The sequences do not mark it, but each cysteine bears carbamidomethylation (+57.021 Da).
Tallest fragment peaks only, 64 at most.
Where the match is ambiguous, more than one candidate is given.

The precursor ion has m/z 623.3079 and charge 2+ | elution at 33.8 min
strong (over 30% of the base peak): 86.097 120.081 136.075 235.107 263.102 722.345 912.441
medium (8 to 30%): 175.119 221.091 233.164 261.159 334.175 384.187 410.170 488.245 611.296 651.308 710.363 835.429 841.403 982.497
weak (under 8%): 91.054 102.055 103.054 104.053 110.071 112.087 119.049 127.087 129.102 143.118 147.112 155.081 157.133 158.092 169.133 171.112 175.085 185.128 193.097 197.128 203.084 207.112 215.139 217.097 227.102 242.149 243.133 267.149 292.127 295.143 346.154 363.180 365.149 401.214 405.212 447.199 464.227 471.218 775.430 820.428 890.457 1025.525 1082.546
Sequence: YGIAMVFTGMR (prob. 0.99)
Theoretical neutral mass: 1244.6046 Da
Explained intensity: 56%
Bonds covered: 9 of 10
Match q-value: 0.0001
From protein: Bifunctional purine biosynthesis protein PurH (purH, A3DEU9)
Residues: 500-510
Measured neutral mass: 1244.601 Da
Order not fixed by the main ion series: G9-M10
Matched peaks: 86.097 -> immonium L/I, 104.053 -> immonium M, 112.087 -> immonium R-17, 120.081 -> immonium F, 136.075 -> immonium Y, 143.118 -> int. GI-28, 157.133 -> int. IA-28, 158.092 -> y1-17, 171.112 -> int. GI, 175.119 -> y1, 185.128 -> int. IA, 193.097 -> a2, 203.084 -> int. AM, 221.091 -> b2, 242.149 -> int. GIA, 334.175 -> b3, 346.154 -> y3-17, 363.180 -> y3, 405.212 -> b4, 447.199 -> y4-17, 464.227 -> y4, 611.296 -> y5, 710.363 -> y6, 841.403 -> y7, 912.441 -> y8, 1025.525 -> y9, 1082.546 -> y10

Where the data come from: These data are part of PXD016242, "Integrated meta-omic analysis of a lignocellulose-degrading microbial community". Sample details: organism: SEM1b microbial consortium (Ruminiclostridium thermocellum, Coprothermobacter proteolyticus, Methanothermobacter thermautotrophicus and others); material: cells from culture; medium: spruce cellulose medium; time: 18 h. The proteins were cleaved with trypsin. Measured on Q Exactive (HCD).